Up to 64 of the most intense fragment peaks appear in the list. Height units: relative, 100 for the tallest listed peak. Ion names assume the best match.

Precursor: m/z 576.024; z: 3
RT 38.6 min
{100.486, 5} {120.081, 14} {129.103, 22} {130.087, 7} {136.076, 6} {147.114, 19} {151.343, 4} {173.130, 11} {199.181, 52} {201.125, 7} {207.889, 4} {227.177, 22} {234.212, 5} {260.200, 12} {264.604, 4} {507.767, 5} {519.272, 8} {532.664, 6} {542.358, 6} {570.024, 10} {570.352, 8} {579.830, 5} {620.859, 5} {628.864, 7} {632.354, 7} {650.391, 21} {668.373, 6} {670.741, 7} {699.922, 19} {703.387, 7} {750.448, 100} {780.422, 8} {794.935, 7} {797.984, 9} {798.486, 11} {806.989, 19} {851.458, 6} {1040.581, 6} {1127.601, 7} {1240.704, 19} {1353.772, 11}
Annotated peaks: 147.114 y1 | 260.200 y2 | 542.358 y9++ | 650.391 y11++ | 699.922 y12++ | 750.448 y13++ | 806.989 y14++ | 227.177 b2 | 1240.704 b11 | 620.859 b11++ | 1353.772 b12 | 129.103 y1-H2O | 130.087 y1-NH3 | 797.984 y14-H2O++ | 798.486 y14-NH3++ | 199.181 a2 | 570.024 p-H2O+++ | 570.352 p-NH3+++ | 173.130 internal TV-CO | 201.125 internal TV
Candidate: ILTVSEALRQELLIK
Assignment confidence: secure, 99%
Other contenders: n/a
Modifications: none; Elemental formula: C78H140N20O23; Monoisotopic mass: 1725.0400 Da; Cleavages seen: 9 of 14; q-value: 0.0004; From protein: Glycosyltransferase involved in cell wall bisynthesis (SAMN02745219_02528, A0A1M6J6Q0); Position in protein: 146-160; Observed mass: 1725.050 Da; Stretches of unproven order: S5-E6, A7-E11

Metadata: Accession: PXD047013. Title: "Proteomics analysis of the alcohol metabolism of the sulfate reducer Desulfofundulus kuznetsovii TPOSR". The biological material was derived from Desulfofundulus sp. TPOSR. Recorded for this sample: strain: TPOSR (DSM 110707); genome: GCF_011393055.1; material: cells; treatment: lactate (20 mM) as electron donor; time: mid-exponential phase. Digestion was done with trypsin. Mass spectrometer: Orbitrap Exploris 480. Fragmentation method: HCD.